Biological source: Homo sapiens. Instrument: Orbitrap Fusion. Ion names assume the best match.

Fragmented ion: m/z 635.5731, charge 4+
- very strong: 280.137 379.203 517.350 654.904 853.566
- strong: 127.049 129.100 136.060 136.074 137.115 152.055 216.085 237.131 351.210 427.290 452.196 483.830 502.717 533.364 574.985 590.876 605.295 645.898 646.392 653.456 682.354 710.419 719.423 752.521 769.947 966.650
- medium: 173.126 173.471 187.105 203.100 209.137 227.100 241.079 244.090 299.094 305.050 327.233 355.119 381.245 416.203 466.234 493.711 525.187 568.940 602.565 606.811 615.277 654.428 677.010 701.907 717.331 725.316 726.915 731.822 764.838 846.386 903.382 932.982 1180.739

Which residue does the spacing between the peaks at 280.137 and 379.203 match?
Gap 99.066: valine (V), residue mass 99.068.

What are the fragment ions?
137.115 is y1-H2O+, 209.137 is HV-CO internal, 227.100 is PE internal, 237.131 is HV internal, 244.090 is EN internal, 280.137 is b3+, 327.233 is y5++, 351.210 is a4+, 379.203 is b4+, 427.290 is y7++, 452.196 is b9-H3PO4++, 483.830 is y8++, 502.717 is b10-H3PO4++, 517.350 is y4+, 533.364 is y9++, 590.876 is y10++, 605.295 is b6+, 645.898 is y11-H2O++, 646.392 is y11-NH3++, 653.456 is y5+, 654.904 is y11++, 710.419 is y12-H2O++, 719.423 is y12++, 752.521 is y6+, 769.947 is y13++, 853.566 is y7+, 903.382 is b9-H3PO4+, 966.650 is y8+, 1180.739 is y10+

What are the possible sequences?
  AAHVPENS(+79.97)DTEQDVLTVK(+8.01)PVR(+10.01)K(+8.01) (99%)

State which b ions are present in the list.
b3, b4 and b6.

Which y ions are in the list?
y4, y5, y6, y7, y8, y9, y10, y11, y12 and y13.

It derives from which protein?
Zinc finger protein 106 (ZNF106, Q9H2Y7), residues 1363 to 1384.